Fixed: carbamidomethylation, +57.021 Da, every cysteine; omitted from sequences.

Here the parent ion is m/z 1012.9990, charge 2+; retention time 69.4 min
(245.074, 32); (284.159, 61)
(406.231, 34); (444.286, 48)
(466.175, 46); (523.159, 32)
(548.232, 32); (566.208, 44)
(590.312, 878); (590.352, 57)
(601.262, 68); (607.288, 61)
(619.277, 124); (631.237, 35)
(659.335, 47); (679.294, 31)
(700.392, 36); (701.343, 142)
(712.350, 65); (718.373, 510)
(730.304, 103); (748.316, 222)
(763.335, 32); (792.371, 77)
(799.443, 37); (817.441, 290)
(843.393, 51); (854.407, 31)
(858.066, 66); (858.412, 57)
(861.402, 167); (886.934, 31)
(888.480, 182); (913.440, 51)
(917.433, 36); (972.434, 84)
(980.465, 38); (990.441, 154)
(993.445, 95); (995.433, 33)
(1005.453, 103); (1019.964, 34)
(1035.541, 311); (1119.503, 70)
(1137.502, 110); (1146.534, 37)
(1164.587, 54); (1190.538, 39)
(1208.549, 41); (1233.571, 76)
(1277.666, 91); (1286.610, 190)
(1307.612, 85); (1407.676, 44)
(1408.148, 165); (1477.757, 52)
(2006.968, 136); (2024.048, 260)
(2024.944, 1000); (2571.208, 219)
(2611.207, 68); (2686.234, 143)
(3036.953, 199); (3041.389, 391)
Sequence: VTTMDAELEFAVQPSTTGK
Confidence: firm
Mods: none; Molecular formula: C87H141N21O32S; Calculated mass: 2023.9772 Da; Error: +3.1 ppm; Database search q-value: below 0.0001; Precursor neutral mass: 2023.983 Da
Interpreted peaks: y4 at 406.231, y6 at 590.312, y7 at 718.373, y8 at 817.441, y9 at 888.480, y10 at 1035.541, y11 at 1164.587, y12 at 1277.666, y14 at 1477.757, b5 at 548.232, b6 at 619.277, b7 at 748.316, b8 at 861.402, b9 at 990.441, b10 at 1137.502, b11 at 1208.549, b12 at 1307.612, y7-NH3 at 701.343, y8-H2O at 799.443, b3-H2O at 284.159, b6-H2O at 601.262, b7-H2O at 730.304, b8-H2O at 843.393, b9-H2O at 972.434, b10-H2O at 1119.503, b11-H2O at 1190.538

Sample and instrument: The peptides result from digestion with trypsin. MS/MS acquired on timsTOF Pro.